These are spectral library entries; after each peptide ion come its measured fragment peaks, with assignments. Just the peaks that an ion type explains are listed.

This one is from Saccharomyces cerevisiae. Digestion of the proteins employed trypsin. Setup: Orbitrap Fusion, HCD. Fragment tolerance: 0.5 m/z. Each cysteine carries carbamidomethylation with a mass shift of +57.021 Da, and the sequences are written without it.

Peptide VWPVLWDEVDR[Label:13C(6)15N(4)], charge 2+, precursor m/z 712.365
159.0 ... 10 imm. W
167.0 ... 24 y1-H2O
185.1 ... 23 y1
258.1 ... 48 a2
286.2 ... 51 b2
300.1 ... 6 y2
355.1 ... 4 a3
383.1 ... 8 b3
399.2 ... 8 y3
528.1 ... 14 y4
570.0 ... 100 y9^2+
643.3 ... 23 y5
644.3 ... 6 y5 isotope
829.4 ... 44 y6
830.4 ... 20 y6 isotope
942.5 ... 65 y7
943.4 ... 31 y7 isotope
1041.5 ... 17 y8
1042.5 ... 12 y8 isotope
1138.6 ... 83 y9
1139.5 ... 56 y9 isotope
Confidence in the match: 99%

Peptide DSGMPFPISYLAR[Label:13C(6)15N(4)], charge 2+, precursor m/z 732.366
120.0 ... 11 imm. F
136.0 ... 6 imm. Y
185.1 ... 12 y1
203.1 ... 4 b2
242.0 ... 51 b3-H2O
260.0 ... 39 b3
363.1 ... 7 a4
391.2 ... 6 b4
415.4 ... 27 y7^2+
532.4 ... 5 y4
537.4 ... 14 y9^2+
619.3 ... 12 y5
829.4 ... 58 y7
830.4 ... 25 y7 isotope
976.6 ... 6 y8
977.5 ... 5 y8 isotope
1073.6 ... 100 y9
1074.6 ... 46 y9 isotope
Confidence in the match: 99%

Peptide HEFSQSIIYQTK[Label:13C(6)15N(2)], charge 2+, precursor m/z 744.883
120.1 ... 3 imm. F
136.0 ... 4 imm. Y
137.1 ... 6 y1-H2O
155.0 ... 4 y1
256.1 ... 4 y2
267.0 ... 11 b2
366.1 ... 3 y3-H2O
367.2 ... 3 y3-NH3
384.0 ... 100 y3
396.1 ... 6 b3-H2O
414.1 ... 4 b3
547.3 ... 6 y4
660.2 ... 3 y5
942.4 ... 3 b8
943.4 ... 2 b8 isotope
1075.5 ... 4 y9
Confidence in the match: 99%

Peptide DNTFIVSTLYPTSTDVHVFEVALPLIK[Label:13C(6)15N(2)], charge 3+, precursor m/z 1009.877
120.1 ... 7 imm. F
136.1 ... 7 imm. Y
230.0 ... 18 b2
268.1 ... 14 y2
303.1 ... 7 a3
313.1 ... 42 b3-H2O
331.1 ... 33 b3
460.1 ... 45 b4-H2O
478.3 ... 80 y4
479.2 ... 22 y4 isotope
573.2 ... 11 b5-H2O
574.2 ... 13 b5-NH3
591.3 ... 31 y5 or b5
662.4 ... 9 y6
690.3 ... 11 b6
761.4 ... 6 y7
937.7 ... 100 y17^2+
1019.3 ... 76 y18^2+
1037.6 ... 17 y9
1038.5 ... 10 y9 isotope
1075.9 ... 12 y19^2+
1126.5 ... 16 y20^2+ or a10
1136.7 ... 6 y10
1169.4 ... 9 y21^2+
Confidence in the match: 95%